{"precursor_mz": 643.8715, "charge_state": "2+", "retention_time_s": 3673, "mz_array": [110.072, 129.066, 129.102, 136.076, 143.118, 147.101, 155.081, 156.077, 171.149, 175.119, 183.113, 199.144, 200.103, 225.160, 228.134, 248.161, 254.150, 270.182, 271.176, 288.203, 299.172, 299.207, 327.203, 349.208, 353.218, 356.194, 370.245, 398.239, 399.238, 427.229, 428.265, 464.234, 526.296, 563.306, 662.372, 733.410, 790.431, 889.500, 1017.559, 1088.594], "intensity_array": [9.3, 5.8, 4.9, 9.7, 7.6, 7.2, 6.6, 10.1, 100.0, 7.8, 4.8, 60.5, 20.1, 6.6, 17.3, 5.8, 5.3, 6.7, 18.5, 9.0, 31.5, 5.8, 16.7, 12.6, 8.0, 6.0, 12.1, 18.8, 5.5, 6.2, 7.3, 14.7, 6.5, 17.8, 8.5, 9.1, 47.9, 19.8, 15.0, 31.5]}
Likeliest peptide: VVAGAVGAVVDTTK
Certainty: 99%
Chemical formula: C56H99N15O19; Theoretical neutral mass: 1285.7242 Da; Mass error: +3.3 ppm; Explained intensity: 77%; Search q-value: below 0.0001; Protein match: MIR domain-containing protein (CHLRE_16g665450v5, A0A2K3CTW4); Order taken from the database: T13-K14
What each peak is: 129.066: int. AG, 129.102: y1-H2O, 171.149: a2, 199.144: b2, 200.103: int. AGA, 228.134: int. VAG, 248.161: y2, 270.182: b3, 299.172: int. VAGA, 299.207: a4, 327.203: b4, 349.208: y3, 370.245: a5, 398.239: b5, 464.234: y4, 563.306: y5, 662.372: y6, 733.410: y7, 790.431: y8, 889.500: y9, 1017.559: y11, 1088.594: y12

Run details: Organism(s): Chlamydomonas reinhardtii. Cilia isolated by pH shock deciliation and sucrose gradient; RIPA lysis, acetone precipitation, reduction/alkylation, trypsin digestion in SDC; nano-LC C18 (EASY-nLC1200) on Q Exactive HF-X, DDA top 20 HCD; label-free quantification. The sample: strain: 21gr (CC-1690, mt+); genotype: wild type; material: cilia. Digestion of the proteins employed trypsin. These are HCD spectra.